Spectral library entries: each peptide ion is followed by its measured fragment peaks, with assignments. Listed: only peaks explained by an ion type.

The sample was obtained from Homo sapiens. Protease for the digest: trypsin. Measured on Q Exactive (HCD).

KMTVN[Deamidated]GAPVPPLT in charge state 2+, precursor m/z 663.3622
102.056; 0.03 "y1-H2O",
169.134; 0.03 "int(PV-CO)",
183.150; 0.09 "int(PL-CO)",
195.113; 0.05 "int(PP)",
197.130; 0.03 "int(PV)",
211.145; 0.13 "int(PL)",
215.139; 0.06 "y2-H2O",
308.197; 0.16 "int(PPL)",
312.192; 0.04 "y3-H2O",
330.203; 0.17 "y3",
400.702; 0.04 "b8++",
409.246; 0.05 "y4-H2O",
427.256; 1.00 "y4",
460.260; 0.03 "b4",
498.764; 0.04 "b10++",
575.289; 0.03 "b5",
703.346; 0.11 "b7",
871.472; 0.08 "a9",
881.460; 0.07 "b9-H2O",
899.467; 0.43 "b9"
Certainty: 98%